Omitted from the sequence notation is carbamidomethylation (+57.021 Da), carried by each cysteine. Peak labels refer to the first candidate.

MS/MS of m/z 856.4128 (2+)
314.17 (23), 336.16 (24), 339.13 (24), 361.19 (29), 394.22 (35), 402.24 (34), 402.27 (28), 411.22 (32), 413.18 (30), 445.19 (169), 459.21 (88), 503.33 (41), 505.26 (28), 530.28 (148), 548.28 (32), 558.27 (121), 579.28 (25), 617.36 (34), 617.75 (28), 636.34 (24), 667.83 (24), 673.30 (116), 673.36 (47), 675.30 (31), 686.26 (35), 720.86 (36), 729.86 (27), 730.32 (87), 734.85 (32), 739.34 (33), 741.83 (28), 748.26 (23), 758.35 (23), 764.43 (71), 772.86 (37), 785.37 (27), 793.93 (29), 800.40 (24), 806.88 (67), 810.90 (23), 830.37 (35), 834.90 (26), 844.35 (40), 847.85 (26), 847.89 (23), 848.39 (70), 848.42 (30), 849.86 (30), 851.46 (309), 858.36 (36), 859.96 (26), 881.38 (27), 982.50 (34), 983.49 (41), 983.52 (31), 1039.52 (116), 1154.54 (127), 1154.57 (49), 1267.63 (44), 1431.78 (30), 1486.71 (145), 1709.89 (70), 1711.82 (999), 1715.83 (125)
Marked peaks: 402.27 y4; 503.33 y5; 617.36 y6; 764.43 y7; 851.46 y8; 982.50 y9; 1039.52 y10; 1154.54 y11; 1267.63 y12; 806.88 y15^2; 445.19 b4; 558.27 b5; 673.30 b6; 730.32 b7; 844.35 b8-NH3; 530.28 a5; 847.89 prec-NH3^2; 1711.82 prec; 459.21 int TEDI
Likeliest peptide: VTEDIN(+0.98)GMSFNTAIAK (99%)
Modified residues: deamidation on N6
Chemical formula: C73H118N18O27S
Calculated mass: 1710.8135 Da
Error: -1.4 ppm
Share of listed intensity explained: 62%
Bond coverage: 10 of 15
Protein match: Leucine--tRNA ligase (leuS, B2UM29)

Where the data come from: Taxon: Akkermansia muciniphila ATCC BAA-835. Recorded for this sample: strain: ATCC BAA-835; treatment: monoculture; medium: BHI base medium; material: cell pellet; time: 24 h. The protease used was trypsin. Instrument | timsTOF Pro.